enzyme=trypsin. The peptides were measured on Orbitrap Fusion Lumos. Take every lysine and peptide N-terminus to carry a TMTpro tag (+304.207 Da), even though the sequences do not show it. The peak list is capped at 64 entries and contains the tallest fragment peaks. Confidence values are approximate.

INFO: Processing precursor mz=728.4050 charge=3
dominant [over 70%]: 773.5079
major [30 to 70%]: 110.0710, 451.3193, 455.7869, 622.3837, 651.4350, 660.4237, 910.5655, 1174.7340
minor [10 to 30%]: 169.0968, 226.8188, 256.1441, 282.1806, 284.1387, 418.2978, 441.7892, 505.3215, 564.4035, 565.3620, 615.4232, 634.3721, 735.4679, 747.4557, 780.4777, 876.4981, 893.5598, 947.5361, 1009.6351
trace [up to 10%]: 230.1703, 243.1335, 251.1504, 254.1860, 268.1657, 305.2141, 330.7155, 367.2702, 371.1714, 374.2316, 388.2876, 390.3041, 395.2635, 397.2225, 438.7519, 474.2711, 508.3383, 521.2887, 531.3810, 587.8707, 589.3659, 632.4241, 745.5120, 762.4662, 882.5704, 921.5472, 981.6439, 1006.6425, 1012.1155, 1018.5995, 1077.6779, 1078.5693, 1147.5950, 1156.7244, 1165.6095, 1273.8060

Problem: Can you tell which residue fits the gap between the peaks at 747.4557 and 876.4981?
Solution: It works out to 129.0424, which fits glutamate (E) (residue mass 129.0426).

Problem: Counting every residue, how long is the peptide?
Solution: Peptide length = 15 residues.

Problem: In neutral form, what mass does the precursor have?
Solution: Subtract 1.00728 from the m/z and multiply the result by 3: 2182.193 Da.

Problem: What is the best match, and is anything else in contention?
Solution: SELLEAMSPWLGGGK
Match probability: 99%

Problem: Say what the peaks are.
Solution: 305.2141 [tag ion], 371.1714 [int. SPW], 397.2225 [int. PWL], 451.3193 [y1], 508.3383 [y2], 521.2887 [b2], 565.3620 [y3], 622.3837 [y4], 634.3721 [b3], 735.4679 [y5], 747.4557 [b4], 876.4981 [b5], 921.5472 [y6], 947.5361 [b6], 1018.5995 [y7], 1078.5693 [b7], 1147.5950 [b8-H2O], 1165.6095 [b8]
Likely co-fragmented peptide: IIEIHVPAILESLK (3+), giving 531.3810 [b2], 564.4035 [y2], 651.4350 [y3], 660.4237 [b3], 773.5079 [b4], 780.4777 [y4], 893.5598 [y5], 910.5655 [b5], 1006.6425 [y6], 1009.6351 [b6], 1077.6779 [y7], 1174.7340 [y8], 1273.8060 [y9]